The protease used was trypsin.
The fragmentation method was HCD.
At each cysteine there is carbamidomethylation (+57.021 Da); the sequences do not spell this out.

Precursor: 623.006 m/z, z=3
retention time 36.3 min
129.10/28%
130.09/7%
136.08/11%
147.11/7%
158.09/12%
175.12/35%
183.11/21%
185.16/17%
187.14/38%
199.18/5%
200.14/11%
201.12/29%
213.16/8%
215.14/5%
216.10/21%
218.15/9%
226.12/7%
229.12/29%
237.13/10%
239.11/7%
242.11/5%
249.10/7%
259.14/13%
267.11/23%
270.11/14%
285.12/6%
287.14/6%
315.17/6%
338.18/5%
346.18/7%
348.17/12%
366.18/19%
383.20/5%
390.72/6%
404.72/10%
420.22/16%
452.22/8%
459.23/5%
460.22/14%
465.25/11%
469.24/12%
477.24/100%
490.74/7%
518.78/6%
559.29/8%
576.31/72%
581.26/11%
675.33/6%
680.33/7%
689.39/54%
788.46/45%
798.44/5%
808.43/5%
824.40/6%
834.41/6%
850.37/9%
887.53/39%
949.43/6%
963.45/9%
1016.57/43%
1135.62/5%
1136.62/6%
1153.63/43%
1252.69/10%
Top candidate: IDK(+43.01)SQVHEVVLVGGSTR, 90%
PTMs: carbamylation on K3; Share of listed intensity explained: 74%; Bonds covered: 11 of 16; Precursor neutral mass: 1865.996 Da; Order not shown by the fragments: I1-D2, K3-Q5, G14-T16
Peak assignments: {"y1 +R": 175.12, "y4 +GST": 420.22, "y5 +G": 477.24, "y6 +V": 576.31, "y7 +L": 689.39, "y8 +V": 788.46, "y9 +V": 887.53, "y10 +E": 1016.57, "y11 +H": 1153.63, "y12 +V": 1252.69, "b2 +ID": 229.12, "b8 2+": 490.74, "y1-NH3": 158.09, "y2-NH3": 259.14, "y5-H2O": 459.23, "y5-NH3": 460.22, "y11-H2O": 1135.62, "b3-NH3": 383.20, "b4-H2O": 469.24, "b7-NH3": 834.41, "b8-NH3": 963.45, "a2": 201.12, "internal VL-CO": 185.16, "internal VL": 213.16, "internal SQ": 216.10, "internal VH": 237.13, "internal HE-CO": 239.11, "internal HE-H2O": 249.10, "internal HE": 267.11, "internal DK(+43.01)": 287.14, "internal SQV": 315.17, "internal VHE-H2O": 348.17, "internal VHE": 366.18, "internal SQVH": 452.22, "internal VHEV": 465.25, "y11-H2O isotope": 1136.62}